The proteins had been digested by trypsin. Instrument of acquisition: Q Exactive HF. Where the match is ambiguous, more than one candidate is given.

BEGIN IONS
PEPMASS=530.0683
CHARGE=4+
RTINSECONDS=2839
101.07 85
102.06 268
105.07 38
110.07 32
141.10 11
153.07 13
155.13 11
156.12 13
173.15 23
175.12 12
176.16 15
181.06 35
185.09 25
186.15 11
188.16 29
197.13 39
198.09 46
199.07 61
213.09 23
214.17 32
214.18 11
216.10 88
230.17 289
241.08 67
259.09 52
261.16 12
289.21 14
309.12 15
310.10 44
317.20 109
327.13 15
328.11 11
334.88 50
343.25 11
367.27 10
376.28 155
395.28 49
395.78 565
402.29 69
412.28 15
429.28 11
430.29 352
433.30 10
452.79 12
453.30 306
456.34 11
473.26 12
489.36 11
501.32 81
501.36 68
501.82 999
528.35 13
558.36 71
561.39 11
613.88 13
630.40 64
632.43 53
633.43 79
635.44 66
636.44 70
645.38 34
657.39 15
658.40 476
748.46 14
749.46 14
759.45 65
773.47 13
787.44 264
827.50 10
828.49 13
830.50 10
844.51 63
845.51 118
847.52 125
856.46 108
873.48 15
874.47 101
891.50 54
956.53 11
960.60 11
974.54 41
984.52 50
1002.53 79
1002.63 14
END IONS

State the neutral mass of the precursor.
The value is 2116.244 Da, the product of (m/z − 1.00728) and 4.

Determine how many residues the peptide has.
The peptide is 13 residues long.

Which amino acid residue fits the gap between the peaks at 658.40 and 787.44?
Spacing 129.04 -> glutamate (E), residue mass 129.04.

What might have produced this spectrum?
(+229.16)-SLVEESQLPDGK(+229.16)K(+229.16)
Estimated confidence: near certain, 99%

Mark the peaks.
y5++: 501.82
y3++: 395.78
b4: 658.40
b2: 430.29
y4++: 453.30
cleaved tag: 230.17
Imm-E: 102.06
b5: 787.44
y1: 376.28
b1: 317.20
b6-H2O: 856.46
b6: 874.47
internal SQ: 216.10
Imm-Q: 101.07
b7: 1002.53
y6++: 558.36
a2: 402.29
a3: 501.36
internal EE-H2O: 241.08
a5: 759.45
a4: 630.40
internal EE: 259.09
y5+++: 334.88
b7-H2O: 984.52
internal SQ-H2O: 198.09
a7: 974.54
internal PD-CO: 185.09
internal PD: 213.09
y8-NH3++: 657.39
b2-H2O: 412.28
a1: 289.21
y5: 1002.63
y7-NH3++: 613.88
y2++: 367.27

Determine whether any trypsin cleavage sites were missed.
Missed sites: 1, after K12.